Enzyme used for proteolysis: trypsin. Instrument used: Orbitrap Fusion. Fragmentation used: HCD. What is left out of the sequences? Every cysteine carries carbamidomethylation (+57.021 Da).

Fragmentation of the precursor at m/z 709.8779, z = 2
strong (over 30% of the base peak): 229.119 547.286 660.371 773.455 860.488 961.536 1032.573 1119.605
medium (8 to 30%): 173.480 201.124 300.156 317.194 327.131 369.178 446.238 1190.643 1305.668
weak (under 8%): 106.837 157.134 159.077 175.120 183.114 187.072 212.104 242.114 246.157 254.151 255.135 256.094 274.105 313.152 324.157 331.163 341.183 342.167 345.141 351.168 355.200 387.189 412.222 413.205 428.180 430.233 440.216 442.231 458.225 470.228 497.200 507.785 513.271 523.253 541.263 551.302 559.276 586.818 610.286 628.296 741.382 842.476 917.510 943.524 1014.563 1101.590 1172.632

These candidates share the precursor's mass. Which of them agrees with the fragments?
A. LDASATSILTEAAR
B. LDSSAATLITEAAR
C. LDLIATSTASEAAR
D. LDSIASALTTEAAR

A, peptide LDASATSILTEAAR. A count of matched b and y ions gives 18 for A, 10 for B, 7 for C and 8 for D.

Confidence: high
Assignments:
159.077 → AS internal
175.120 → y1
187.072 → DA internal
201.124 → a2
229.119 → b2
246.157 → y2
256.094 → DAS-H2O internal
274.105 → DAS internal
300.156 → b3
317.194 → y3
331.163 → ASAT internal
345.141 → DASA internal
369.178 → b4-H2O
387.189 → b4
430.233 → a5
440.216 → b5-H2O
446.238 → y4
458.225 → b5
507.785 → y10-H2O^2
541.263 → b6-H2O
547.286 → y5
551.302 → y11-H2O^2
559.276 → b6
586.818 → y12-H2O^2
628.296 → b7-H2O
660.371 → y6
741.382 → b8-H2O
773.455 → y7
842.476 → y8-H2O
860.488 → y8
943.524 → y9-H2O
961.536 → y9
1014.563 → y10-H2O
1032.573 → y10
1101.590 → y11-H2O
1119.605 → y11
1172.632 → y12-H2O
1190.643 → y12
1305.668 → y13